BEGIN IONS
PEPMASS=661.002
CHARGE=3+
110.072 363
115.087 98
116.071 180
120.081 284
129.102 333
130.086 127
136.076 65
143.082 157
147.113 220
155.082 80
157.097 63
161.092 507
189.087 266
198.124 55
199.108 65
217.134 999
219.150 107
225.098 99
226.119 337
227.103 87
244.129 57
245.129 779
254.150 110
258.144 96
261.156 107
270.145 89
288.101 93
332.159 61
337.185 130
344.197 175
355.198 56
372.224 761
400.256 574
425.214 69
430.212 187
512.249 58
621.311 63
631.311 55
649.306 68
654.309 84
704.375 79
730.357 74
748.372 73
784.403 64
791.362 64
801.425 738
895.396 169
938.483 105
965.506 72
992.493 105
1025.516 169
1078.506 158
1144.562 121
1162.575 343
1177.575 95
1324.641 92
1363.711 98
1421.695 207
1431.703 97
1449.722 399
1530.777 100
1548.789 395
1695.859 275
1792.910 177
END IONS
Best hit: TSPFVSTVHSHPGFQPQK
Match probability: 0.99
PTMs: none; Elemental formula: C90H133N25O26; Calculated monoisotopic mass: 1979.9854 Da; Intensity explained: 72%; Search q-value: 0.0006; Observed mass: 1979.984 Da; Order not fixed by the main ion series: T1-S2, S6-V8, G13-Q15, P16-Q17
Fragment annotation:
217.134  int(PF-CO)
245.129  int(PF)
372.224  y3
801.425  y7
161.092  a2
1449.722  y13
1548.789  y14
110.072  H immonium
1162.575  y10
226.119  int(QP)
129.102  y1-H2O
120.081  F immonium
1695.859  y15
189.087  b2
147.113  y1
430.212  int(PGFQ)
1792.910  y16
344.197  int(PFV)
1025.516  y9
130.086  y1-NH3
1144.562  y10-H2O
938.483  y8
1530.777  y14-H2O
225.098  int(HS)
1431.703  y13-H2O
258.144  a3
155.082  int(PG)
704.375  y6
425.214  int(STVH)
784.403  y7-NH3
332.159  int(SPF)
355.198  y3-NH3
198.124  int(QP-CO)

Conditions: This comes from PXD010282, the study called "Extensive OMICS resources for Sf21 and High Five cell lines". Organisms in this study: Spodoptera frugiperda and Trichoplusia ni. The sample: strain: Sf21; material: cells; extract: tryptic peptides, high pH reversed-phase prefractionated; method: MaxQuant Andromeda peak list, HCD FTMS. Digestion enzyme: trypsin. Fragment peaks have been charge-reduced to 1+ wherever their charge could be determined.